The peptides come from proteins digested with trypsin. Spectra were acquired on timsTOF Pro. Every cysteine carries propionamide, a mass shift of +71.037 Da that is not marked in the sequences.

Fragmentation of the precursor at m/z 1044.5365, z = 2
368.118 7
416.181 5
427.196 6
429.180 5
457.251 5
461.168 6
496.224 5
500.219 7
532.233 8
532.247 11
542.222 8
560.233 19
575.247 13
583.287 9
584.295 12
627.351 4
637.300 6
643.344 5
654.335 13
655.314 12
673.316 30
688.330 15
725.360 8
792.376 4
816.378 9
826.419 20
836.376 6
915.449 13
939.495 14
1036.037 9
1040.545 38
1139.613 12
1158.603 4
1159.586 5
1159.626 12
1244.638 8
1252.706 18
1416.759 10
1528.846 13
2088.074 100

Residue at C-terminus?
It is arginine (R).

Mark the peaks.
ion	m/z
y5	583.287
y6 +A	654.335
y7 +A	725.360
y8 +T	826.419
y9 +I	939.495
y10 +T	1040.545
y11 +V	1139.613
y12 +L	1252.706
y14 +IY	1528.846
b6	461.168
b7 +V	560.233
b8 +I	673.316
b9 +Y	836.376
y6-NH3	637.300
b7-H2O	542.222
b8-H2O	655.314
b13-H2O	1244.638
b15-H2O	1416.759
a7	532.233
prec-NH3^2+	1036.037
prec	2088.074

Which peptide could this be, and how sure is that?
DGSSGGVIYLVTITAAGVDHR
Estimated probability: 0.99

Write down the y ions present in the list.
y5, y6, y7, y8, y9, y10, y11, y12 and y14.

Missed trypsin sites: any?
No, none.

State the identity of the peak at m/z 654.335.
mz=654.335; ion=y6; description=the last 6 residues (AGVDHR), charge 1+